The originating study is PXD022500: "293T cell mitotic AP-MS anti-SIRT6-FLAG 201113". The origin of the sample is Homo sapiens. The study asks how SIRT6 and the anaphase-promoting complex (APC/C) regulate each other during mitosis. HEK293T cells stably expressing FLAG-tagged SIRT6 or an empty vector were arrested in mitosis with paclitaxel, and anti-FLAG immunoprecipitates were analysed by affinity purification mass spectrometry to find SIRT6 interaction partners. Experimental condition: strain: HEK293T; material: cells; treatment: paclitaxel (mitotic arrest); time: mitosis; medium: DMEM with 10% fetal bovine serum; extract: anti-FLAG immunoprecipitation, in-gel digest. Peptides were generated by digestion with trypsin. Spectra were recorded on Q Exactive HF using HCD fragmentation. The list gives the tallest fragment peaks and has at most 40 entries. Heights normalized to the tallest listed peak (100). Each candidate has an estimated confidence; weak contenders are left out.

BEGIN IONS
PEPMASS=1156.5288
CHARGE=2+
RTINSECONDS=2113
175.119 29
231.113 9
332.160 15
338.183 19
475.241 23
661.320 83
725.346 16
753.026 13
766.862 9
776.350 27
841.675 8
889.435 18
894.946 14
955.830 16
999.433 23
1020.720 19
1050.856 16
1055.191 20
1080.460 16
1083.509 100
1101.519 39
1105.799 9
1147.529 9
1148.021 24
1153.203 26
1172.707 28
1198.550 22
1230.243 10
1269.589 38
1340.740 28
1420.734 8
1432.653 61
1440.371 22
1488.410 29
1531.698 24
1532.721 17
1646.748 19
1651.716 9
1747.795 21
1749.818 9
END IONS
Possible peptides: {"FTTSQTDVYADH[+57.0215]LDWHYR": "90%"}
Theoretical neutral mass: 2311.0294 Da
Mass error: +5.9 ppm
Backbone bonds with an ion: 13 of 17
Protein: Pre-mRNA cleavage complex 2 protein Pcf11 (PCF11, O94913)
Location: 1350-1367
Organism: Homo sapiens
Order not shown by the fragments: F1-Q5
Peak annotations: {"175.12": "y1", "231.11": "b2-H2O", "332.16": "b3-H2O", "338.18": "y2", "475.24": "y3", "661.32": "y4", "776.35": "y5", "889.44": "y6", "1083.51": "y7", "1147.53": "precursor-H2O²⁺", "1148.02": "precursor-NH3²⁺", "1198.55": "y8", "1269.59": "y9", "1432.65": "y10", "1531.70": "y11", "1646.75": "y12", "1651.72": "b14", "1747.80": "y13"}